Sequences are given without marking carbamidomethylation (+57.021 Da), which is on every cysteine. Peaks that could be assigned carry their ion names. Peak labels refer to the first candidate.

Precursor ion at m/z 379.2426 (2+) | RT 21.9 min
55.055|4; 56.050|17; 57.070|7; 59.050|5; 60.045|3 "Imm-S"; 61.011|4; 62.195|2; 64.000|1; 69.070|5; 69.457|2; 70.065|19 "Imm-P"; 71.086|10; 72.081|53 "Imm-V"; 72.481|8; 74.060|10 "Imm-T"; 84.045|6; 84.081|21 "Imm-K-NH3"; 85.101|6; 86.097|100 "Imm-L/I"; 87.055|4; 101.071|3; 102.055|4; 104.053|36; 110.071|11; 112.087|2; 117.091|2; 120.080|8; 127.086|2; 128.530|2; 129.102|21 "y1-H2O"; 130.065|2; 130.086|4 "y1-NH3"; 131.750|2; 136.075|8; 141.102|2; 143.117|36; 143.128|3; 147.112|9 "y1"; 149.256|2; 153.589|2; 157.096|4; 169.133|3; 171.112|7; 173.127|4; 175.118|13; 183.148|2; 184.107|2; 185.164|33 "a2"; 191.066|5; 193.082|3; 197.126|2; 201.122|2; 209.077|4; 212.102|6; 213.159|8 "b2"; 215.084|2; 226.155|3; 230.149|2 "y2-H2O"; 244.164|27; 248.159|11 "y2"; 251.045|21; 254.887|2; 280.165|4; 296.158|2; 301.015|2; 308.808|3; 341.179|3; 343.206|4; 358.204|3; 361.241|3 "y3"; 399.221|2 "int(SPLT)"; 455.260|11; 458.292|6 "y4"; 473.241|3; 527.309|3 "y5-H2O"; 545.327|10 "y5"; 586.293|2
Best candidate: VISPLTK [0.98]
Modifications: none; Elemental formula: C35H64N8O10; Mass error: -5.1 ppm; Share of listed intensity explained: 47%; Species: Nitrospira moscoviensis; Order not fixed by the main ion series: V1-I2

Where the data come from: The sample was sourced from Nitrospira moscoviensis. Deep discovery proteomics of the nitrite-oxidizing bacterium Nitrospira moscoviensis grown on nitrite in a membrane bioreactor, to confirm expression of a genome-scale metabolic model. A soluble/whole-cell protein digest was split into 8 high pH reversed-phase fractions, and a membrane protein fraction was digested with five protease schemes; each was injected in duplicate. Sample details: run type: fraction series; strain: M-1; genome: NZ_CP011801.1; material: cells; medium: NOB mineral salts medium with nitrite; setting: membrane bioreactor, steady state; extract: soluble protein fraction, high pH reversed-phase fractionated; fraction: high pH fraction 4. Digested with trypsin. Acquired on Q Exactive.